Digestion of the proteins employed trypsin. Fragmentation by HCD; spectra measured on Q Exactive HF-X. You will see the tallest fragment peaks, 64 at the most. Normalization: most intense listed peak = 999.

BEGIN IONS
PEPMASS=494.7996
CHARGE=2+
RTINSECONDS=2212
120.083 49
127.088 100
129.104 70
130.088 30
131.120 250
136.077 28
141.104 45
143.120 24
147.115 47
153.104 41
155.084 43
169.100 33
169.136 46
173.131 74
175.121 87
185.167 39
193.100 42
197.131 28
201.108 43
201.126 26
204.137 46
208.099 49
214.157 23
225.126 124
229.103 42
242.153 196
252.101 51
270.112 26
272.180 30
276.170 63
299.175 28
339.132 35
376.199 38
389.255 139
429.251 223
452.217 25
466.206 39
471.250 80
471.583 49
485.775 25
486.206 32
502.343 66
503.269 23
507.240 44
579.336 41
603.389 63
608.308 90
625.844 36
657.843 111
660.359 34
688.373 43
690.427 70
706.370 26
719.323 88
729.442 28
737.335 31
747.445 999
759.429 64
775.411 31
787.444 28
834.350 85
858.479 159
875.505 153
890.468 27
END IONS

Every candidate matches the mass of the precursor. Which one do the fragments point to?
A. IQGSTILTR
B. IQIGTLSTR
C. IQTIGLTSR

The answer is A.

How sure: high
Fragment matches:
y7+: 747.445
y8-H2O++: 429.251
b2+: 242.153
y8-NH3+: 858.479
y8+: 875.505
y3+: 389.255
b2-NH3+: 225.126
y1+: 175.121
y6+: 690.427
y4+: 502.343
y2+: 276.170
y5+: 603.389
b3+: 299.175
a2+: 214.157